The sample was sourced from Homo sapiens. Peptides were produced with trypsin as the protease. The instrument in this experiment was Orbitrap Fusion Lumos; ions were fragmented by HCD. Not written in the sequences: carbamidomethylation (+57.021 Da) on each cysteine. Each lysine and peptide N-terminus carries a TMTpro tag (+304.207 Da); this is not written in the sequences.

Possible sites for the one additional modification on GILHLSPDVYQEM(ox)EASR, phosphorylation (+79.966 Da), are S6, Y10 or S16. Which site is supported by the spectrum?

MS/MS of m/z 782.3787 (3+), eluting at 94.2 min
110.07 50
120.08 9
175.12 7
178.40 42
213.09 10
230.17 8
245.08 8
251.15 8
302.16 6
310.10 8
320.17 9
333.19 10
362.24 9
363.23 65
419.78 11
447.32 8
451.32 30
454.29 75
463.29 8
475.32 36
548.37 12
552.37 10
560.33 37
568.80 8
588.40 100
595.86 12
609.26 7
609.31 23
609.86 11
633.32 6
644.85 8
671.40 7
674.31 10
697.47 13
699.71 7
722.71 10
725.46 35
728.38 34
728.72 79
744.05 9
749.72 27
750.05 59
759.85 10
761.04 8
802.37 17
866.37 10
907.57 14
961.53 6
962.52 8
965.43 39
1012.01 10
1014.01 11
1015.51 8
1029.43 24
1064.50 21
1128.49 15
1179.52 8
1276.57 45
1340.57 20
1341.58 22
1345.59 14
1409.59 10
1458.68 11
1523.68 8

On the basis of b8++ at 609.31, y8 at 1029.43 and y11 at 1340.57, the site that fits is S6, not Y10. Compatible with b8++ at 609.31, y8 at 1029.43 and y11 at 1340.57: S6. Not compatible: S16. GILHLS(ph)PDVYQEM(ox)EASR, modified at S6.

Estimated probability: 99%
Fragment annotation: b3 at 588.40 | b6-H3PO4++ at 454.29 | b4++ at 363.23 | prec-H3PO4+++ 13C at 750.05 | H immonium at 110.07 | y11-CH4SO at 1276.57 | y8-CH4SO at 965.43 | b8-H3PO4++ at 560.33 | b2 at 475.32 | b4 at 725.46 | prec-H3PO4+++ at 749.72 | y8 at 1029.43 | b8++ at 609.31 | y11 13C at 1341.58 | y9-CH4SO at 1064.50 | y11 at 1340.57 | y7-CH4SO at 802.37 | y9 at 1128.49 | b6-H3PO4 at 907.57 | a4 at 697.47 | b5++ at 419.78 | b9-H3PO4++ at 609.86 | y6-CH4SO at 674.31 | y3 at 333.19 | y12-H3PO4 at 1409.59 | internal PD at 213.09 | y7 at 866.37 | b1 at 362.24 | internal LH at 251.15 | a2 at 447.32 | y10-CH4SO at 1179.52 | prec-CH4SO+++ at 761.04 | y1 at 175.12 | y5 at 609.26